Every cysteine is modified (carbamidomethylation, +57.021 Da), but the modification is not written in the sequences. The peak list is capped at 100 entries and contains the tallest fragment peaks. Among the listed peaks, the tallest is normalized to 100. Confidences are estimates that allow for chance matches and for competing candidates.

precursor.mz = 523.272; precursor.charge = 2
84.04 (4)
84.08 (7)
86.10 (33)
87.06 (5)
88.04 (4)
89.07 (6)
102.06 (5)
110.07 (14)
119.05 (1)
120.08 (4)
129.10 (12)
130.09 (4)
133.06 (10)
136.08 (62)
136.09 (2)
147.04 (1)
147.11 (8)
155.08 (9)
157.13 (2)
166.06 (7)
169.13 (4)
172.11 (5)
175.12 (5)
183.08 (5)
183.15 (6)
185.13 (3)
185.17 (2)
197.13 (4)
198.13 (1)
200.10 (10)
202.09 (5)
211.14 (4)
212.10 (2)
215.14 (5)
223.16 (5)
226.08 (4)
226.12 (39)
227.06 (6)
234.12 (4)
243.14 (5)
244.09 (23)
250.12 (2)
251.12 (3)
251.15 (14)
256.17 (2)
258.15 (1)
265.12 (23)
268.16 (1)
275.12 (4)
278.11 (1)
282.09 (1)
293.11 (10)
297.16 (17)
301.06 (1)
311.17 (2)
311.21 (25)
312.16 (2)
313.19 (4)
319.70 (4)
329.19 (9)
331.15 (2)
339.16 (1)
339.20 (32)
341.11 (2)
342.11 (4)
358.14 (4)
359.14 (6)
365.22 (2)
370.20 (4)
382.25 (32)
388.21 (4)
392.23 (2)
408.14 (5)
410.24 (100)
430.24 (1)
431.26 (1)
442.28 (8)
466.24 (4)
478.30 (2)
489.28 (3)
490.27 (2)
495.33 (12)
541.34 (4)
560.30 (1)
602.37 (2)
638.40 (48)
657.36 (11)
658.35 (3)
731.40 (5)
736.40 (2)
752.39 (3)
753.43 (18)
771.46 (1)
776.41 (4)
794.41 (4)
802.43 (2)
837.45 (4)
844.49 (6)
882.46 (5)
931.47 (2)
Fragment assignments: {"imm. E-H2O": 84.04, "imm. L/I": 86.10, "imm. D": 88.04, "imm. E": 102.06, "imm. Y": 136.08, "y1": 175.12, "a2": 265.12, "int LGP": 268.16, "b2": 293.11, "int DPV": 312.16, "y6^2": 319.70, "y3": 329.19, "b3": 408.14, "y4": 442.28, "y5": 541.34, "y6": 638.40, "y7-NH3": 736.40, "y7": 753.43, "y8": 882.46}
Peptide candidates:
- YEDPVLGPR 99%
Calculated monoisotopic mass: 1044.5240 Da
Bonds covered: 7 of 8
Precursor neutral mass: 1044.529 Da
Probable co-eluting peptide: AQLELSQVR (2+, m/z 522.30): b2 200.10, b3 313.19, y4 489.28, y5 602.37, y6 731.40, y7 844.49

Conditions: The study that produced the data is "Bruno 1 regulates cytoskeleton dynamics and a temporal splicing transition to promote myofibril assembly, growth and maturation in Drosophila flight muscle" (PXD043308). The sample was sourced from Drosophila melanogaster. Recorded for this sample: material: flight muscle. Cleavage enzyme: trypsin. Which instrument and fragmentation? Q Exactive HF and HCD.